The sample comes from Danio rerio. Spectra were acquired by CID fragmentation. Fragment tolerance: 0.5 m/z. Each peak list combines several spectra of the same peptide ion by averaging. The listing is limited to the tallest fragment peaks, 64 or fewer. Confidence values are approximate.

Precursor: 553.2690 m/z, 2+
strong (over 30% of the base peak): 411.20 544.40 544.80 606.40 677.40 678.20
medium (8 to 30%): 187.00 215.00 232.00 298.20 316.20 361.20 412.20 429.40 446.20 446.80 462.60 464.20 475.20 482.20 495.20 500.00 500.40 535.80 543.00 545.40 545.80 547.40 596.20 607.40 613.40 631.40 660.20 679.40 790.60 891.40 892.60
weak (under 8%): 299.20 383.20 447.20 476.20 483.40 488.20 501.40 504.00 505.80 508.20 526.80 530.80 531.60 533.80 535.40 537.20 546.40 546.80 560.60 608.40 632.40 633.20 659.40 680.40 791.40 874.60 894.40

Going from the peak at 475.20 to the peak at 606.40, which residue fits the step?
With a residue mass of 131.04, methionine (M) matches the gap of 131.20.

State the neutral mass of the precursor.
1104.523 Da, found by subtracting 1.00728 from the m/z and multiplying the difference by 2.

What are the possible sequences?
DVTIAMNEGR - 99%

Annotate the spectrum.
y2 232.00
y3 361.20
y4 475.20
y5 606.40
y6 677.40
y7 790.60
y8 891.40
y8^2 446.20
b2 215.00
b3 316.20
b4 429.40
b5 500.40
b6 631.40
y6-H2O 659.40
b3-H2O 298.20
b4-H2O 411.20
b5-H2O 482.20
b6-H2O 613.40
a2 187.00
prec-H2O^2 544.40
b4-H2O M+1 412.20
y4 M+1 476.20
b5-H2O M+1 483.40
b5 M+1 501.40
y5 M+1 607.40
y7 M+1 791.40

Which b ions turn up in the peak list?
b2, b3, b4, b5 and b6.